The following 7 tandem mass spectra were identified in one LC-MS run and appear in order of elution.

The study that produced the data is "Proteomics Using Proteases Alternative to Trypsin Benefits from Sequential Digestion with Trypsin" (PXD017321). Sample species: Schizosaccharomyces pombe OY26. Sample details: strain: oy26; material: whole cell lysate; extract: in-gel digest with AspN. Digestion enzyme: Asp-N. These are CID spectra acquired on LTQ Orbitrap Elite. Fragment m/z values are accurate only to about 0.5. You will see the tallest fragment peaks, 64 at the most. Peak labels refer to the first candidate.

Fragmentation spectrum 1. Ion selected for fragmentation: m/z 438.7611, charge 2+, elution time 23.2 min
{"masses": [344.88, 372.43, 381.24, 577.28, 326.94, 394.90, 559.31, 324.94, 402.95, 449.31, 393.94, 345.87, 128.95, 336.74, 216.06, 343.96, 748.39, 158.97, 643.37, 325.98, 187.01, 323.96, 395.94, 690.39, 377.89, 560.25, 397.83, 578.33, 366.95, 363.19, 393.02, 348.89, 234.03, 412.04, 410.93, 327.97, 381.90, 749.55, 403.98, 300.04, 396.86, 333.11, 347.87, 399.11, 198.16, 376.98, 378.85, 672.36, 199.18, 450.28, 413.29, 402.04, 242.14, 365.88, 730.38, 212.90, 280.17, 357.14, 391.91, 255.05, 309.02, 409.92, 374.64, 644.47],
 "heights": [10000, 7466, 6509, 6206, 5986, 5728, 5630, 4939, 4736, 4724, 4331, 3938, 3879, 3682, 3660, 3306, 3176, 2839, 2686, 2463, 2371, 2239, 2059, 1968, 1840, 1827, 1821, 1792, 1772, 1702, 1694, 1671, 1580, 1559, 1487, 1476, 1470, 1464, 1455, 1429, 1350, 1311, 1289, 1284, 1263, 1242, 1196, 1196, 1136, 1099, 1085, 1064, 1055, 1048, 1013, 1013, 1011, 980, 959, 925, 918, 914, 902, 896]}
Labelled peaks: y2 +SK 234.03 | y4 +SK 449.31 | y5 +K 577.28 | y6 +L 690.39 | y7²⁺ +A 381.24 | b2 +DA 187.01 | b3 +L 300.04 | b6 +KSK 643.37 | b7 +S 730.38 | y6-H2O 672.36 | a2 158.97 | y4 13C 450.28 | y5 13C 578.33 | b6 13C 644.47
Hits: {"DALKSKSK": "very high, 99%"}

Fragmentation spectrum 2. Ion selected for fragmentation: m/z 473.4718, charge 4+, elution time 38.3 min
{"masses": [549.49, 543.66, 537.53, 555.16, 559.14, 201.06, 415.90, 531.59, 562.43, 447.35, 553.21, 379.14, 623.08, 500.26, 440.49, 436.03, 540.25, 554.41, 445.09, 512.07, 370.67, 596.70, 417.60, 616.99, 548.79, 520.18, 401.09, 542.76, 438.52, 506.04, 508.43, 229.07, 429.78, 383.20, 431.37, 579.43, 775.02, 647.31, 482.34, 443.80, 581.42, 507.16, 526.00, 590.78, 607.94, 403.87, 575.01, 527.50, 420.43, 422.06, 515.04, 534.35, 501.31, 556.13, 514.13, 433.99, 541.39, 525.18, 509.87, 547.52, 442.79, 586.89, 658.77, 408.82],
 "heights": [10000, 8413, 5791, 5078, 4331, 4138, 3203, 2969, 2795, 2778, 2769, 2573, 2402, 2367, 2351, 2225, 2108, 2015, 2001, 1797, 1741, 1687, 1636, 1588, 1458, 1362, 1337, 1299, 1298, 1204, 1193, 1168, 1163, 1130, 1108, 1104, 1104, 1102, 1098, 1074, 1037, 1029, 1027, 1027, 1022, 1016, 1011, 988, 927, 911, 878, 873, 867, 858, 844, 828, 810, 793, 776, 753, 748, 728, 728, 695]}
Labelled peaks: no assignments
Hits: {"DDITGNSWIEMKPGRDG": "high, 90%"}

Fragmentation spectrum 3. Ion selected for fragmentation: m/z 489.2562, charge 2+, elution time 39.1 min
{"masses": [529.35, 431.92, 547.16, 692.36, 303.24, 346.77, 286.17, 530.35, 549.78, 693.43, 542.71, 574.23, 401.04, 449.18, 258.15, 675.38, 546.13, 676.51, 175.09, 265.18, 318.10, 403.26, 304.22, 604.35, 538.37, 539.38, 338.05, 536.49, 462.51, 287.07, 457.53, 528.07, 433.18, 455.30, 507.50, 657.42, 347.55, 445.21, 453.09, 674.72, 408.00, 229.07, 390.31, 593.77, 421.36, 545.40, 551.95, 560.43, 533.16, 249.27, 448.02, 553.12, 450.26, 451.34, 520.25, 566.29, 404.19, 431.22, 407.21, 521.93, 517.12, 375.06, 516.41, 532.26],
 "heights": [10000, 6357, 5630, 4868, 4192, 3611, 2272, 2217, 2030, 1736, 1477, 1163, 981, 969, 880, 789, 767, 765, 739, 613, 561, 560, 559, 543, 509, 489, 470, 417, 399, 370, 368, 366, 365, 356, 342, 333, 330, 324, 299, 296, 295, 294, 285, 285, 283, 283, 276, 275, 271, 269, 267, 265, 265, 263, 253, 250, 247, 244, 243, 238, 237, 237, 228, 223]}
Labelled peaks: y1 +R 175.09 | y2 +K 303.24 | y4 +PE 529.35 | y5 +Y 692.36 | y5²⁺ 346.77 | y7²⁺ +GI 431.92 | b3 +DGI 286.17 | b4 +Y 449.18 | b4-H2O 431.22 | a3 258.15 | b4 13C 450.26 | y4 13C 530.35 | y5 13C 693.43
Hits: {"DGIYPEKR": "very high, 99%"}

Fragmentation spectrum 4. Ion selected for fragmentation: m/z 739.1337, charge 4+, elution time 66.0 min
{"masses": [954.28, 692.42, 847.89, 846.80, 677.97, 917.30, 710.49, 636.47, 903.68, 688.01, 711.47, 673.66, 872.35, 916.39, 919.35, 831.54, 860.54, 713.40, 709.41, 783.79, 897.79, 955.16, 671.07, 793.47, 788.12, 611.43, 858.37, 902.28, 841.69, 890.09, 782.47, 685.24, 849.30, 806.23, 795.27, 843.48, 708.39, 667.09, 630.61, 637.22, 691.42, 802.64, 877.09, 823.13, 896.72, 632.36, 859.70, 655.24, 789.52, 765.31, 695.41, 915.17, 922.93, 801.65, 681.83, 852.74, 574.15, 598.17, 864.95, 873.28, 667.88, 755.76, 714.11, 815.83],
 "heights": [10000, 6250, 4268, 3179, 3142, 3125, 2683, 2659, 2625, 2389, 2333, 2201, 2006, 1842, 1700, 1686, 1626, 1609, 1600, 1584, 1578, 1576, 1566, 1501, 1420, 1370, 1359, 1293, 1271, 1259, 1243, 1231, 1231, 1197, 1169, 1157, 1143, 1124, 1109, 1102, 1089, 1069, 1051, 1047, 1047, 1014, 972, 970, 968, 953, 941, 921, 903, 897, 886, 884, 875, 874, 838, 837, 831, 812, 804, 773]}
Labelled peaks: y8 695.41 | y16²⁺ 847.89 | y18²⁺ +PD 954.28 | y23³⁺ 846.80 | b8 919.35 | b14²⁺ 823.13
Hits: {"DATKC(+57.02)TELKPDWAKGWSRKGAALHGLG": "high, 90%"}

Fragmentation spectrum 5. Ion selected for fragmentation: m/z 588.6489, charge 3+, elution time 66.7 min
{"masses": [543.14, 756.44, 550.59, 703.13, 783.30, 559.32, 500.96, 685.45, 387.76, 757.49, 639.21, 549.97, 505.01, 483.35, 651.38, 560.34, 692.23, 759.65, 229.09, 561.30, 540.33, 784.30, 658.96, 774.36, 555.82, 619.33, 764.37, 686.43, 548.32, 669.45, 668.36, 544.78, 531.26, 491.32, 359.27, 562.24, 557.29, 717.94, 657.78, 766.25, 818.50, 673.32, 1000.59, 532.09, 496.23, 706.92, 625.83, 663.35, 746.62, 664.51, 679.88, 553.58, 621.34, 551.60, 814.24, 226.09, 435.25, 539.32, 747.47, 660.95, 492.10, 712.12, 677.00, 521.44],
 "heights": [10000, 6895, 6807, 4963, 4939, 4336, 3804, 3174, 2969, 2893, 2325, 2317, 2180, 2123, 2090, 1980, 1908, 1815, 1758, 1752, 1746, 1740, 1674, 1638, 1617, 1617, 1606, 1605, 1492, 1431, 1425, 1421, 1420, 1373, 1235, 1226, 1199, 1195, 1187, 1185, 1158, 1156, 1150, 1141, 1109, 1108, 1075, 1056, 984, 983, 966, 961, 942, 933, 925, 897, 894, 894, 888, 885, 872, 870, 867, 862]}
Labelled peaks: y5 685.45 | y6 +A 756.44 | y8²⁺ +PK 491.32 | y9²⁺ +N 548.32 | y11²⁺ +YS 673.32 | y13³⁺ +RF 550.59 | b5 669.45 | b6 +N 783.30 | b8²⁺ +PK 505.01 | b9²⁺ +A 540.33 | y5-NH3 668.36 | b5-H2O 651.38 | y5 13C 686.43 | y6 13C 757.49 | b6 13C 784.30
Hits: {"DRFYSNPKAIFRLH": "high, 90%"}

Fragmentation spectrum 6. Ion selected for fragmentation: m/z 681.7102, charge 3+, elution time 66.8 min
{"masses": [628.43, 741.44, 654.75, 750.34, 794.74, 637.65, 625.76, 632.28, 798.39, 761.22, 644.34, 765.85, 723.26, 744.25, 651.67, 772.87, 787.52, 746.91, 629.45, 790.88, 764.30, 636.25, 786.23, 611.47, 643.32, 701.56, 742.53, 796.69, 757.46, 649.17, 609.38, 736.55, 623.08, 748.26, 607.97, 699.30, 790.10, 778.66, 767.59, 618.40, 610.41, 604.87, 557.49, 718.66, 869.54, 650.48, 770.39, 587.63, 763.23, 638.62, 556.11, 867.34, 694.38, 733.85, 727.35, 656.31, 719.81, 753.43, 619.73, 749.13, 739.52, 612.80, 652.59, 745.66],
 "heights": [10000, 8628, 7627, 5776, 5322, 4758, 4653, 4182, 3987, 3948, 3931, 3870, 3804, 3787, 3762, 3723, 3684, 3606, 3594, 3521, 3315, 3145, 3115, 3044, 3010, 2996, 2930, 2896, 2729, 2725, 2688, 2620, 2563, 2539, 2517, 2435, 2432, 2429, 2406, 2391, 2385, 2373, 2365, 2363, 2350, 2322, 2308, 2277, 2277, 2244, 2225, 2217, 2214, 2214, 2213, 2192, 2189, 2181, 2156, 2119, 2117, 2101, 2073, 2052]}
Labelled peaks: y6 628.43 | y7 +I 741.44 | y8 +K 869.54 | y11²⁺ +HEN 625.76 | y6 13C 629.45 | y7 13C 742.53
Hits: {"DVYRLM(+15.99)HENKIAGRIVL": "high, 90%"}

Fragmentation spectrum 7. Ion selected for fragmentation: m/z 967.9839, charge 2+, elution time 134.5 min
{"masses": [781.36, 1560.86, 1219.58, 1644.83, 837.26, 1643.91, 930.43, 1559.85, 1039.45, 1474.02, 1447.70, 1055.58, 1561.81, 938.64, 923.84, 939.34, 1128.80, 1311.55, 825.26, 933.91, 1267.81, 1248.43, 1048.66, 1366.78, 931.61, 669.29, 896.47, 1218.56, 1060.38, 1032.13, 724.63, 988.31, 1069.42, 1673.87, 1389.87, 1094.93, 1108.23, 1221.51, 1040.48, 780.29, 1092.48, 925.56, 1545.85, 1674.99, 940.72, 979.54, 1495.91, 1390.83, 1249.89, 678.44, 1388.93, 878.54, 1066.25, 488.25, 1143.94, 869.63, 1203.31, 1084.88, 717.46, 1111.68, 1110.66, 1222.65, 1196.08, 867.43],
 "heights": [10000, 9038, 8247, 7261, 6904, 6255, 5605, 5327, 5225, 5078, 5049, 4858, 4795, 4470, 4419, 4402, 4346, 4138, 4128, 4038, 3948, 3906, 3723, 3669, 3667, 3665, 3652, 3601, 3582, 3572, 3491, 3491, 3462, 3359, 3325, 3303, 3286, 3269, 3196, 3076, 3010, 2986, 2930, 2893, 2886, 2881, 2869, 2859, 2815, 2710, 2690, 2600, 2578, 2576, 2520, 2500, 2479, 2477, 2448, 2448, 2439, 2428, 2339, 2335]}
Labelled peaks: y9 896.47 | y11 +LT 1110.66 | b6 669.29 | b8 +GV 825.26 | b9 +L 938.64 | b10 +T 1039.45 | b16 1643.91 | y7-H2O 678.44 | y9-H2O 878.54 | y10-H2O 979.54 | b10 13C 1040.48 | b16 13C 1644.83
Hits: {"DEPVEVGVLTSIAYAVEGS": "high, 90%"}